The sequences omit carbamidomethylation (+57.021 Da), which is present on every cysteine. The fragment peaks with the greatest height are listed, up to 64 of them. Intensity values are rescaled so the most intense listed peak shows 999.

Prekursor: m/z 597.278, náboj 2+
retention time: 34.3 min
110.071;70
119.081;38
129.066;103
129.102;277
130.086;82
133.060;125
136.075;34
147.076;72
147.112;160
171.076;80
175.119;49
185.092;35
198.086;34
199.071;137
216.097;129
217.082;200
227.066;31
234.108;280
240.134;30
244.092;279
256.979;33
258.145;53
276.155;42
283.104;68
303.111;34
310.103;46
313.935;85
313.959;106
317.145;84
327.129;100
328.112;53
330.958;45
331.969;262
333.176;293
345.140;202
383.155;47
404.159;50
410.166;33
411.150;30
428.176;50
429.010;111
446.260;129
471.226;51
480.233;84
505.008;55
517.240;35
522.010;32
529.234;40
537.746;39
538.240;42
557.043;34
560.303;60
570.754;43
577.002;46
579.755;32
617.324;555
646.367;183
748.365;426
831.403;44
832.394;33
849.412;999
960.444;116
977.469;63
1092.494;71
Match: TN(deam)QTMGNIGEK
Match probability: 0.90
Runners-up: TNQ(deam)TMGNIGEK, probability 0.10
Same sequence; the site is what is uncertain.
Theoretical neutral mass: 1192.5394 Da
Intensity explained: 67%
Bonds covered: 10 of 10
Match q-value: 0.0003
Protein match: Seed maturation protein PM30 (PM30, Q9XET0)
Precursor neutral mass: 1192.541 Da
Stretches of unproven order: none
Ion assignments (first sequence):
  147.112 y1
  276.155 y2
  333.176 y3
  446.260 y4
  560.303 y5
  617.324 y6
  748.365 y7
  849.412 y8
  977.469 y9
  1092.494 y10
  217.082 b2
  345.140 b3
  129.102 y1-H2O
  130.086 y1-NH3
  258.145 y2-H2O
  831.403 y8-H2O
  960.444 y9-NH3
  480.233 y9-H2O²⁺
  537.746 y10-H2O²⁺
  538.240 y10-NH3²⁺
  199.071 b2-H2O
  327.129 b3-H2O
  328.112 b3-NH3
  428.176 b4-H2O
  317.145 a3
  216.097 internal N(deam)Q-CO
  244.092 internal N(deam)Q
  303.111 internal MGN
  404.159 internal TMGN

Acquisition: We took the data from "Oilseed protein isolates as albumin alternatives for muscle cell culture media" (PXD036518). Sample conditions: organism: Glycine max; material: soybean protein isolate; extract: alkaline extraction, acid precipitation, soluble at pH 7.2, ultrafiltration 3 kDa. Protein digestion was performed with trypsin. Acquisition: HCD on Orbitrap Exploris 480.